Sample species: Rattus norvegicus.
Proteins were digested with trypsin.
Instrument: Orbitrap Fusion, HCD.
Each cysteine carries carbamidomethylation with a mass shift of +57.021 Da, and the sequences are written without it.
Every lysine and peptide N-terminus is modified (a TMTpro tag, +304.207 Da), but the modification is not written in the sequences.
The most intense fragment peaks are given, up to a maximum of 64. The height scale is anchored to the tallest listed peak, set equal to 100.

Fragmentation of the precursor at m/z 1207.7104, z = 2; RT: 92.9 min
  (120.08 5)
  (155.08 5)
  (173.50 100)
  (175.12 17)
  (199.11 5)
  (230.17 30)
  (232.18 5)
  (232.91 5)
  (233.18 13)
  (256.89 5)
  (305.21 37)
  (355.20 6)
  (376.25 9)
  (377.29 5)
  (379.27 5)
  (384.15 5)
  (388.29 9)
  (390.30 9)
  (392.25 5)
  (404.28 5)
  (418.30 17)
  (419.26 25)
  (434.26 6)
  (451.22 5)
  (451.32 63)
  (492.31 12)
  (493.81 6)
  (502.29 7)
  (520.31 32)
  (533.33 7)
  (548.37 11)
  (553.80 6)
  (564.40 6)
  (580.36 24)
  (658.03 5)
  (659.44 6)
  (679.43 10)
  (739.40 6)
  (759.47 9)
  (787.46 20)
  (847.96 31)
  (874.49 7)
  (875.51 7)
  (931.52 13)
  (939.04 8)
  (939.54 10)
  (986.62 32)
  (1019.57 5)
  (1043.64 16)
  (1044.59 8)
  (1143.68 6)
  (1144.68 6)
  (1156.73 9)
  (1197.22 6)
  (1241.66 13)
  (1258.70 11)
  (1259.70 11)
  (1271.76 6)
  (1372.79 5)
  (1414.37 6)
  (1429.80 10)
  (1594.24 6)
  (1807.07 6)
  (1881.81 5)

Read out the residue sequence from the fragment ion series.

The neutral mass is 2413.406 Da for the 2+ precursor at m/z 1207.7104.

y ions: C-terminus first, starting mass water plus a proton (19.018):
y1 451.32: +432.30 = K(+304.21)
y2 580.36: +129.04 = E
y3 679.43: +99.07 = V
y 986.62: +307.19 = a gap of unknown composition
y 1043.64: +57.02 = G
y 1156.73: +113.09 = L/I
y 1271.76: +115.03 = D
Between the last y ion and the whole peptide (MH+): 1142.65 = a gap of unknown composition

b series, read from the N-terminus, beginning at a proton (1.007):
b1 419.26: +418.25 = N with the terminal +304.21
b2 520.31: +101.05 = T
b 787.46: +267.15 = a gap of unknown composition
b 874.49: +87.03 = S
b 931.52: +57.03 = G
b 1044.59: +113.07 = L/I
b 1143.68: +99.09 = V
b 1258.70: +115.02 = D

These steps get as far as NT<267.15>SGLVDLG<307.19>VEK, leaving the gaps open. Each L may be isoleucine.

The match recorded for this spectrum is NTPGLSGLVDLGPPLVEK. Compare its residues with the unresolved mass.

267.15 = PGL (calculated 267.158)
307.19 = PPL (calculated 307.190)
The whole peptide comes to 2413.408 Da, against 2413.406 measured.

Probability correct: 0.99
Explained peaks:
- y1, 451.32
- cleaved tag, 305.21
- b2, 520.31
- y6, 986.62
- b1, 419.26
- y2, 580.36
- b5, 787.46
- y7, 1043.64
- b7, 931.52
- a2, 492.31
- b10 iso1, 1259.70
- b10, 1258.70
- y3, 679.43
- a5, 759.47
- y8, 1156.73
- b8, 1044.59
- b2-H2O, 502.29
- b6, 874.49
- int(PGLS), 355.20
- y9, 1271.76
- b9 iso1, 1144.68
- b9, 1143.68